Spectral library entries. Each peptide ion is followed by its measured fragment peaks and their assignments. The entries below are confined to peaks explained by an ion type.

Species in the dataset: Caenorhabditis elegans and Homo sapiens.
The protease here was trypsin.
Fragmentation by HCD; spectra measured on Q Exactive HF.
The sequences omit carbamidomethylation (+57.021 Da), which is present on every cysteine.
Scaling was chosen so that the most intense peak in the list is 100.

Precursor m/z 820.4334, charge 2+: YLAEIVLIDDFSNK
120.0804	26	F immonium
129.1017	15	y1-H2O+
130.0862	7	y1-NH3+
136.0754	100	Y immonium
147.1125	10	y1+
185.1277	9	LA internal
201.0862	15	AE internal
249.1592	87	a2+
261.1549	15	y2+
277.1541	45	b2+
314.1703	29	LAE internal
326.2438	7	IVL internal
342.2015	7	EIV internal
348.1890	27	b3+
449.2368	6	a4+
477.2322	23	b4+
491.2131	7	IDDF internal
495.2546	17	y4+
610.2805	17	y5+
725.3069	20	y6+
838.3905	27	y7+
951.4877	25	y8+
1050.5546	30	y9+
1163.6184	11	y10+
1363.6946	11	y12+
Assignment confidence: 99%

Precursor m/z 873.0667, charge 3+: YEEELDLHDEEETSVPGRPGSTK
265.1176	31	a2+
284.1590	5	SVP internal
293.1120	25	b2+
311.1813	4	PGR internal
400.2220	7	y8++
422.1541	7	b3+
489.2619	6	y5+
551.1879	8	b4+
702.3898	4	y7+
781.4353	3	y8-H2O+
782.4208	4	y8-NH3+
799.4404	100	y8+
863.3999	3	y16++
863.9080	3	y16++ M+1
898.5101	7	y9+
919.9433	5	y17++
977.4575	4	y18++
985.5496	10	y10+
1033.9987	4	y19++
1056.4690	4	b18-NH3++
1086.5902	8	y11+
1098.5309	3	y20++
1154.0344	3	y21-H2O++
1163.0359	6	y21++
1215.6263	3	y12+
1227.5574	2	y22++
1402.5627	4	b11+
1473.7163	3	y14+
1531.5906	3	b12+
1588.7346	4	y15+
1701.6582	4	b14-H2O+
Assignment confidence: 99%

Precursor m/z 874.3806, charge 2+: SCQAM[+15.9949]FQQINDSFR
175.1181	90	y1+
248.0682	61	b2+
376.1280	41	b3+
409.2173	86	y3+
447.1653	53	b4+
638.2855	84	y5+
751.3732	81	y6+
862.4091	28	y7-NH3+
879.4262	81	y7+
990.4647	30	y8-NH3+
1007.4890	59	y8+
1154.5659	100	y9+
1237.5847	54	y10-CH4SO+
Assignment confidence: 99%

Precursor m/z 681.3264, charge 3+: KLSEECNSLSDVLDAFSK
147.1126	48	y1+
216.1347	16	y2-H2O+
234.1449	49	y2+
242.1842	18	b2+
300.1541	39	LDA internal
302.1328	19	SDV internal
381.2119	44	y3+
452.2524	54	y4+
567.2761	66	y5+
719.3432	19	y13-H2O++
861.3791	24	b7+
894.4559	38	y8+
930.3909	44	b8-H2O+
948.4084	50	b8+
963.4821	12	y9-H2O+
981.4863	100	y9+
1061.4974	12	b9+
1263.5530	23	b11+
Assignment confidence: 99%